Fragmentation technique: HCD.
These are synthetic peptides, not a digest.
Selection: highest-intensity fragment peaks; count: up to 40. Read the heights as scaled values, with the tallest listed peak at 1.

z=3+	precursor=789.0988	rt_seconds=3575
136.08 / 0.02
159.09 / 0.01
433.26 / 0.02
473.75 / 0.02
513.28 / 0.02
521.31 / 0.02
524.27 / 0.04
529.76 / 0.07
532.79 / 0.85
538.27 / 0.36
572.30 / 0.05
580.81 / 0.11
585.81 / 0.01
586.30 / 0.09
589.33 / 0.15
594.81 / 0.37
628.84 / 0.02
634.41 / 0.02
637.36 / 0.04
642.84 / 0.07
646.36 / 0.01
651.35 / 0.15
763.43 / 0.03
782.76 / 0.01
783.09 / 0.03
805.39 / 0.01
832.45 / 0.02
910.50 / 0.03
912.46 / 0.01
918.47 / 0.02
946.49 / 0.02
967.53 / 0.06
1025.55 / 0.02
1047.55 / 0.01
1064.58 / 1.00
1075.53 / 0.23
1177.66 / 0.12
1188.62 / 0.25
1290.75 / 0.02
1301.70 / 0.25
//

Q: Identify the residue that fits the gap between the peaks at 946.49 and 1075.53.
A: Difference 129.04, in line with glutamate (E) (residue mass 129.04).

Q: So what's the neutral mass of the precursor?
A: From (m/z − 1.00728) × 3 we get 2364.275 Da.

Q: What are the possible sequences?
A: YIRVNWNEILPGFEINFIK
Est. probability: 99%
Other contenders: none

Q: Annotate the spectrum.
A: Y immonium (136.08) | W immonium (159.09) | b3+ (433.26) | b7++ (473.75) | y4+ (521.31) | b8-NH3++ (529.76) | y9++ (532.79) | b8++ (538.27) | b9-H2O++ (585.81) | b9-NH3++ (586.30) | y10++ (589.33) | b9++ (594.81) | b10-NH3++ (642.84) | b5+ (646.36) | b10++ (651.35) | y6+ (763.43) | parent-H2O+++ (783.09) | b6+ (832.45) | y7+ (910.50) | b7+ (946.49) | y8+ (967.53) | y9-NH3+ (1047.55) | y9+ (1064.58) | b8+ (1075.53) | y10+ (1177.66) | b9+ (1188.62) | y11+ (1290.75) | b10+ (1301.70)